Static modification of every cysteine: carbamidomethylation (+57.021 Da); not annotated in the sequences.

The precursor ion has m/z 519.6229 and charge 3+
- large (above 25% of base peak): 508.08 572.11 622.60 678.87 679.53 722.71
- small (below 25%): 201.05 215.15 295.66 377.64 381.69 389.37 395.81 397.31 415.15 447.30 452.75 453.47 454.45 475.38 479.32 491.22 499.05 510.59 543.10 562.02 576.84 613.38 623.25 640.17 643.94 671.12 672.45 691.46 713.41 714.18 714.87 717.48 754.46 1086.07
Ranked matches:
* ISITGAGGFIGSHIAR [0.99]
Formula: C69H113N21O20; Precursor mass error: -0.1 ppm; Bond coverage: 6 of 15; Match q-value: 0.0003; Species: Oryza sativa; Residues whose order the peaks leave open: G5-A6, G7-I10, G11-R16
Fragment assignments: 201.05 [b2], 381.69 [y12 3+], 397.31 [b4-H2O], 415.15 [b4], 508.08 [y10 2+], 572.11 [y12 2+], 613.38 [y13-H2O 2+], 622.60 [y13 2+], 623.25 [y6-NH3], 640.17 [y6], 678.87 [y14 2+], 713.41 [y15-H2O 2+], 722.71 [y15 2+]

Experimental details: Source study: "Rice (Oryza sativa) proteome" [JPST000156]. The analysed material came from Oryza sativa. Proteins were cut into peptides with trypsin. Note that the instrument was LTQ Orbitrap. Fragment masses are of low resolution, good to about 0.5 m/z.